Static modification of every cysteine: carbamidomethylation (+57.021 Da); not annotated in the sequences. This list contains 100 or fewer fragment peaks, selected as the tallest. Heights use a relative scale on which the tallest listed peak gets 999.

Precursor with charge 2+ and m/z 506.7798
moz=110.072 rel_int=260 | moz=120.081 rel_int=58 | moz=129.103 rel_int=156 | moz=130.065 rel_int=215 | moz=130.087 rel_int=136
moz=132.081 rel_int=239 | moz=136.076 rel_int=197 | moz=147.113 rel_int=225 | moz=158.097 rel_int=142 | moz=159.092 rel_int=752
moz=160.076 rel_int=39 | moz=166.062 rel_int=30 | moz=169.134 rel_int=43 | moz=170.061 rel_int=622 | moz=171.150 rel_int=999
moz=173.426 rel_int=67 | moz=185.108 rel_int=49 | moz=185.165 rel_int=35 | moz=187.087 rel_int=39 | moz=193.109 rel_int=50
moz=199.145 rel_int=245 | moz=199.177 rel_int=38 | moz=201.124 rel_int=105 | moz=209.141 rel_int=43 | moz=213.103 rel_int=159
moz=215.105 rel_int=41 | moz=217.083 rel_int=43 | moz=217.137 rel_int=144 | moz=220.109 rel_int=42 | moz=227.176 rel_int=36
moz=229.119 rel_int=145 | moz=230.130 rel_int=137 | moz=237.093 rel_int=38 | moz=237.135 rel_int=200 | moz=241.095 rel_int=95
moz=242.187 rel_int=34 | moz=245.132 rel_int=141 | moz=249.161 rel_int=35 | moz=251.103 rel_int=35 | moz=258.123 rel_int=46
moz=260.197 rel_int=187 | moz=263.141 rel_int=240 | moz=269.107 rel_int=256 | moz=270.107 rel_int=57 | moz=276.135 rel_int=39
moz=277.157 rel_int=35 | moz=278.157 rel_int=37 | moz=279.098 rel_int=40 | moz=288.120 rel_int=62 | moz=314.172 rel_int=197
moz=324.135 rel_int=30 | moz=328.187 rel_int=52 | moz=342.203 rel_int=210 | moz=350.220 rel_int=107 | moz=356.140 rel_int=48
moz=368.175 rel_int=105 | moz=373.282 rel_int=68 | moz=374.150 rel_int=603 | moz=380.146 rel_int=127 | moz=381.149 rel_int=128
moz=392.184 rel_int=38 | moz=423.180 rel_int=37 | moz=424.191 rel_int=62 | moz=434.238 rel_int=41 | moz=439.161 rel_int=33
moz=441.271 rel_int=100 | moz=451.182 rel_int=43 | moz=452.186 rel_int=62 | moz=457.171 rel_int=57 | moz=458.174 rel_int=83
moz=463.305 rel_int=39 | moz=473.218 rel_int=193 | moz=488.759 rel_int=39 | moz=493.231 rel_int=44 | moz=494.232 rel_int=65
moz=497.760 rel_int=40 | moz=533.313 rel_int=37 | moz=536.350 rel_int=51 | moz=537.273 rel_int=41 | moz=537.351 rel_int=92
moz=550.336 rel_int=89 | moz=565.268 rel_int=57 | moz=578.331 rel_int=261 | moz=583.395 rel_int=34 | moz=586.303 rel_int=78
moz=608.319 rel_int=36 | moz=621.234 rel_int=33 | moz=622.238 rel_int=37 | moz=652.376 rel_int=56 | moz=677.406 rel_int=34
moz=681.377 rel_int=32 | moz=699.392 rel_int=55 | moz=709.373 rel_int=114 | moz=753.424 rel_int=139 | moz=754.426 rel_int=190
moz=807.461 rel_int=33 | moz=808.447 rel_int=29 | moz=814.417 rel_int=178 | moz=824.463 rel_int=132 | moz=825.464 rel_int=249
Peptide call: VVDLIVHMS
Match confidence: 99%
Mods: none
Formula: C45H77N11O13S
Mass error: +2.7 ppm
Intensity explained: 30%
Peptide ends: one end was not made by the enzyme
Residues whose order the peaks leave open: M8-S9
Peaks accounted for: y(2) +MS = 237.093, y(3) +H = 374.150, y(4) +V = 473.218, y(5) +I = 586.303, y(6) +L = 699.392, y(7) +D = 814.417, b(2) +VV = 199.145, b(3) +D = 314.172, y(3)-18 = 356.140, y(6)-18 = 681.377, a(2) = 171.150, internal-VDL = 328.187, internal-DLI = 342.203, internal-IVH = 350.220, internal-VHM = 368.175, internal-VDLI = 441.271, internal-LIVH = 463.305, immonium H = 110.072

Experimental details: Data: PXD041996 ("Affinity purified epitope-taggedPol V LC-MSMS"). Sample species: Arabidopsis thaliana. Anti-FLAG affinity purification of Pol V from T87 cells, anion exchange, filter-aided urea/IAA processing, trypsin digestion; C18 nanoLC 60 min gradient, Q Exactive data-dependent top 10 HCD. Conditions of this sample: strain: T87 cell line; material: cultured cells; genotype: stably expressing 3xFLAG-10xHis-NRPE1 and GFP; extract: anti-FLAG affinity purified Pol V complex; medium: JPL3 medium. The sample was digested using trypsin. Recorded with HCD fragmentation (instrument: Q Exactive).